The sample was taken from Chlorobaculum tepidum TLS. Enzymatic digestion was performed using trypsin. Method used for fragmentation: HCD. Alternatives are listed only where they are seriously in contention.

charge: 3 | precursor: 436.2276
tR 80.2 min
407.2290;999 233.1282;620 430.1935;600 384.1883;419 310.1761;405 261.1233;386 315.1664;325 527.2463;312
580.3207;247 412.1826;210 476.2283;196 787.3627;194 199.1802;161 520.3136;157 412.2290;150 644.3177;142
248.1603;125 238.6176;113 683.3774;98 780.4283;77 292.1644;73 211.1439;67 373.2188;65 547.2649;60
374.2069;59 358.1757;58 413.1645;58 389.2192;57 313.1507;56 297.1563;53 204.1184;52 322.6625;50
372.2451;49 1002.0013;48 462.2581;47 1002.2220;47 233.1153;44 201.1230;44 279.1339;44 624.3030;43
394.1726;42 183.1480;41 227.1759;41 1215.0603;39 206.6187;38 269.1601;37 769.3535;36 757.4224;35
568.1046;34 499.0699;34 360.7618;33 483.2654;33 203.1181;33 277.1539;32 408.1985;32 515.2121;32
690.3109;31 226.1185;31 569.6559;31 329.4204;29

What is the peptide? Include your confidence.
KADDPPYLPYK
Confidence: almost certain, 99%

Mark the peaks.
internal LP-CO: 183.1480
y3²⁺: 204.1184
internal LP: 211.1439
internal PY-CO: 233.1282
internal PY: 261.1233
internal YL: 277.1539
y2-H2O: 292.1644
b3-H2O: 297.1563
y2: 310.1761
b3: 315.1664
internal PPY: 358.1757
internal PYL: 374.2069
y3-H2O: 389.2192
y3: 407.2290
b4-H2O: 412.1826
b4-NH3: 413.1645
b4: 430.1935
y4: 520.3136
b5: 527.2463
b6: 624.3030
y5: 683.3774
b7-H2O: 769.3535
y6: 780.4283
b7: 787.3627

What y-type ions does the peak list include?
y2, y3, y4, y5 and y6.

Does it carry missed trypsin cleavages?
1 missed, following K1.